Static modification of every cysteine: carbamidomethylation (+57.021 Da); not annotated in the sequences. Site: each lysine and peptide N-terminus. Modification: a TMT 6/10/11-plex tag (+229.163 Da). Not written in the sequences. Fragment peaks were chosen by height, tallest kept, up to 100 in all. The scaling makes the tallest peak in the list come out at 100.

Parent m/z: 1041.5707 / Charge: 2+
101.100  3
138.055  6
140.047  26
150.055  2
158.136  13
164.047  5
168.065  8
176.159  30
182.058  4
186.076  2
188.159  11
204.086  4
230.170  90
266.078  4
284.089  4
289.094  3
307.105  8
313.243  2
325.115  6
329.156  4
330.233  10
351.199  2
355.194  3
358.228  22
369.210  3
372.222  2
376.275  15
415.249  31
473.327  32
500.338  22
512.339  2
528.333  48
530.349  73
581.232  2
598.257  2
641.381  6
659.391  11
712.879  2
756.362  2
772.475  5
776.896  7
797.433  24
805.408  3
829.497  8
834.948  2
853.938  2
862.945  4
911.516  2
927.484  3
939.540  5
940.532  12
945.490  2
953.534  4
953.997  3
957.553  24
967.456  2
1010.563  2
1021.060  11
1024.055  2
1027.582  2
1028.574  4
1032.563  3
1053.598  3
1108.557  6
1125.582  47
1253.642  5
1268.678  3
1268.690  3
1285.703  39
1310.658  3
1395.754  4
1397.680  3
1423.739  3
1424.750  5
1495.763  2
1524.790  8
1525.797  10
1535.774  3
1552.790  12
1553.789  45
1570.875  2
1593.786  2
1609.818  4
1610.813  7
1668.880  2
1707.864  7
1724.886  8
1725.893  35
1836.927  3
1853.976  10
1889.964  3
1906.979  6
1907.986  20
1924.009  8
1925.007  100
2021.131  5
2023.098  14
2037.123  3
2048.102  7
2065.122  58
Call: QGLPGDRGDQGLEGPK 0.99
PTMs: only the fixed ones; Formula: C83[13C]8H150N24[15N]2O29; Mass error: -0.1 ppm; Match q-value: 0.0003; Source protein: Uncharacterized protein (NEMVEDRAFT_v1g222512, A7T5A0); Protein positions: 149-164; Species: Nematostella vectensis; Observed mass: 2081.127 Da
Peak annotations: {"230.17": "whole tag", "329.16": "internal-GDR", "330.23": "a1", "358.23": "b1", "376.28": "y1", "415.25": "b2", "473.33": "y2", "500.34": "a3", "512.34": "y3-H2O", "528.33": "b3", "530.35": "y3", "598.26": "internal-PGDRGD", "641.38": "y4-H2O", "659.39": "y4", "772.48": "y5", "776.90": "b13(2+)", "797.43": "b6", "805.41": "b14(2+)", "829.50": "y6", "853.94": "b15(2+)", "939.54": "y7-H2O", "940.53": "y7-NH3", "953.53": "b7", "957.55": "y7", "1010.56": "b8", "1032.56": "parent-H2O(2+)", "1108.56": "b9-NH3", "1125.58": "b9", "1253.64": "b10", "1268.68": "y10-NH3", "1285.70": "y10", "1310.66": "b11", "1395.75": "a12", "1423.74": "b12", "1524.79": "a13", "1525.80": "a13+i", "1535.77": "b13-NH3", "1552.79": "b13", "1609.82": "b14", "1610.81": "b14+i"}

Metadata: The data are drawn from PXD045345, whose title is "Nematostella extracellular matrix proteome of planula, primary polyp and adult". This one is from Nematostella vectensis. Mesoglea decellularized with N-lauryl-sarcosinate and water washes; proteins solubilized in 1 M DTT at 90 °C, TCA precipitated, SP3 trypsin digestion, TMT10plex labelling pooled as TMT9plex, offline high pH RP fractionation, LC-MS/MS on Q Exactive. Recorded for this sample: material: decellularized mesoglea (extracellular matrix). Peptides were produced with trypsin as the protease. The spectra were recorded on Q Exactive.